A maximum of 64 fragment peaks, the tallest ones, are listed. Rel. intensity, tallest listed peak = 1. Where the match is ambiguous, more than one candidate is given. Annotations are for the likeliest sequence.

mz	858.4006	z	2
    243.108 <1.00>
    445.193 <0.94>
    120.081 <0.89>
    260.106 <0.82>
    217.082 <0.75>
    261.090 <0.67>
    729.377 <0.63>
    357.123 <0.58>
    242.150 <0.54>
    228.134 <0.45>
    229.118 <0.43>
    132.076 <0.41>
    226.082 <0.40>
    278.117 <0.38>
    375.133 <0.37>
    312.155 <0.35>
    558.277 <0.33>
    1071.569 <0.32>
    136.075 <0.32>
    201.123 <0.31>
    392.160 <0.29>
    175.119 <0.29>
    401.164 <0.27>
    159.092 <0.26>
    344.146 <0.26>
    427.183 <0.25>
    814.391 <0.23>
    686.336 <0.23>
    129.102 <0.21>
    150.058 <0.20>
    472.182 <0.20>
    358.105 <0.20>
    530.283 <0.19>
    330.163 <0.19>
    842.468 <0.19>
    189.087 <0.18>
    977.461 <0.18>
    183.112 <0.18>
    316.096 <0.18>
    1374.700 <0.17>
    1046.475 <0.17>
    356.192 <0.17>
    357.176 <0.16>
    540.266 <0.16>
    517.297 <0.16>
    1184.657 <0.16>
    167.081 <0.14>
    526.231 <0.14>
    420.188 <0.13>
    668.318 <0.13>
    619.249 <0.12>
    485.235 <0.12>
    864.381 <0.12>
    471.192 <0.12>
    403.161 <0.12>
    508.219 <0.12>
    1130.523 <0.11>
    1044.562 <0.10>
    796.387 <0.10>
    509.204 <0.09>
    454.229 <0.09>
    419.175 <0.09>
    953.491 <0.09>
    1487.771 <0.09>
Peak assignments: {"150.058": "y1", "278.117": "y2", "392.160": "y3", "217.082": "b2", "330.163": "b3", "445.193": "b4", "558.277": "b5", "686.336": "b6", "814.391": "b7", "977.461": "b8", "260.106": "y2-H2O", "261.090": "y2-NH3", "375.133": "y3-NH3", "312.155": "b3-H2O", "427.183": "b4-H2O", "540.266": "b5-H2O", "796.387": "b7-H2O", "1046.475": "b9-H2O", "189.087": "a2", "530.283": "a5", "201.123": "DL-CO internal", "228.134": "IN internal", "229.118": "DL internal", "242.150": "LQ internal", "243.108": "NQ internal", "344.146": "DLD internal", "356.192": "INQ internal", "357.176": "DLQ internal", "420.188": "QQY internal", "485.235": "DLQQ internal", "526.231": "QYSF internal", "120.081": "immonium F", "136.075": "immonium Y"}
Call: TDLDLQQYSFINQM (prob. 99%)
Mods: none
Theoretical neutral mass: 1714.7872 Da
Bonds covered: 10 of 13
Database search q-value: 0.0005
Order taken from the database: T1-D2, S9-I11

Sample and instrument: Species in the dataset: Homo sapiens and Mus musculus. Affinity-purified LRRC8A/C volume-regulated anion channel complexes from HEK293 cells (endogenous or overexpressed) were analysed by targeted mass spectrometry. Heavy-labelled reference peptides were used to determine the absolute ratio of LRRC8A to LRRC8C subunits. The digesting enzyme was trypsin. Instrument: Orbitrap Exploris 480.